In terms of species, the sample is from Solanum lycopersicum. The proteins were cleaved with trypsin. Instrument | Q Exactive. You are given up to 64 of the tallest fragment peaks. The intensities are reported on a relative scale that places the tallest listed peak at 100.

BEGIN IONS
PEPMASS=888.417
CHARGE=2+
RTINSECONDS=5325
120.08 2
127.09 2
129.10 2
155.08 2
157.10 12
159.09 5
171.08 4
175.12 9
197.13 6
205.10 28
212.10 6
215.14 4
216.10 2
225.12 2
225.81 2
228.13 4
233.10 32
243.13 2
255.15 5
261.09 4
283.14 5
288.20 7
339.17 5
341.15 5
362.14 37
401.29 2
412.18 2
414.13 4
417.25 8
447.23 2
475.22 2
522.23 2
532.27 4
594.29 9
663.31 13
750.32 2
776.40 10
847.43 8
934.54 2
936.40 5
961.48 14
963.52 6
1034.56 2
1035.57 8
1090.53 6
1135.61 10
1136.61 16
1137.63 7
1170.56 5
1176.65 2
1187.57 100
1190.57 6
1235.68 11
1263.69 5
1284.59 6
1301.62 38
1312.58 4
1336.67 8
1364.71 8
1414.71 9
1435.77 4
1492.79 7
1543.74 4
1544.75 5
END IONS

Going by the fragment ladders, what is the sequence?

The precursor's neutral mass is 1774.819 Da, given m/z 888.417 and charge 2+.

y ions, from the C-terminus, starting at water plus a proton (19.018):
y1 175.12: +156.10 = R
y2 288.20: +113.08 = L/I
y3 417.25: +129.05 = E
y4 532.27: +115.02 = D
y5 663.31: +131.04 = M
y6 776.40: +113.09 = L/I
y7 847.43: +71.03 = A
y8 961.48: +114.05 = N
y9 1090.53: +129.05 = E
y10 1187.57: +97.04 = P
y11 1301.62: +114.05 = N
y13 1543.74: +242.12 = a gap, perhaps E + L/I, or K + N, or N + Q
Step from the final y ion to the whole peptide (MH+): 232.09 = a gap, perhaps M + T

b-ion ladder, read starting at the N-terminus, from a single proton (1.007):
b2 233.10: +232.09 = a gap, perhaps M + T
b3 362.14: +129.04 = E
b4 475.22: +113.08 = L/I

Result: [232.09]ELNPENALMDELR, incomplete where a mass is shown. L = Leu or Ile.

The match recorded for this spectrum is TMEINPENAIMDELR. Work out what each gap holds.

Gap 232.09 -> TM (232.088)
Whole peptide: calculated 1774.823 Da, measured 1774.819.

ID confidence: high
Labelled peaks:
* 175.12 = y1
* 205.10 = a2
* 212.10 = int(NP)
* 215.14 = int(EI-CO)
* 225.12 = int(EI-H2O)
* 228.13 = int(IN)
* 233.10 = b2
* 243.13 = int(EI)
* 261.09 = int(ME)
* 288.20 = y2
* 341.15 = int(NPE)
* 362.14 = b3
* 412.18 = int(PENA)
* 417.25 = y3
* 447.23 = a4
* 475.22 = b4
* 532.27 = y4
* 594.29 = y10^2
* 663.31 = y5
* 776.40 = y6
* 847.43 = y7
* 961.48 = y8
* 1090.53 = y9
* 1170.56 = y10-NH3
* 1187.57 = y10
* 1284.59 = y11-NH3
* 1301.62 = y11
* 1543.74 = y13
* 1544.75 = y13 13C